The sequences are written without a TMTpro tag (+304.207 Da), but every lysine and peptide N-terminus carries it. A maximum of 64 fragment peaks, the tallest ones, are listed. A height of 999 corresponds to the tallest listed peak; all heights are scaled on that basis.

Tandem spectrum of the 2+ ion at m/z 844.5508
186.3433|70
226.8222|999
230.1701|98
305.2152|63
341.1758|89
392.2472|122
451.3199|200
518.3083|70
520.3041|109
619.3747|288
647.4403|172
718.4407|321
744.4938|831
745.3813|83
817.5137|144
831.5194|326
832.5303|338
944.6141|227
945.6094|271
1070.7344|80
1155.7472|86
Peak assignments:
y1+: 451.3199
y3+: 647.4403
y4+: 744.4938
b1+: 392.2472
b2+: 520.3041
b3+: 619.3747
b4+: 718.4407
b5+: 831.5194
b6+: 944.6141
cleaved tag: 305.2152
b5+ 13C: 832.5303
b6+ 13C: 945.6094
Peptide candidates:
1) SQVVLLPPVK, 99%
Chemical formula: C67[13C]14H140N14[15N]4O19 | Theoretical neutral mass: 1687.0893 Da | Matched intensity: 66% | Bond coverage: 8 of 9 | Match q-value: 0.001 | Neutral mass: 1687.087 Da | Residues whose order the peaks leave open: P8-V9

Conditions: Protease used: trypsin. Instrument used: Orbitrap Fusion Lumos.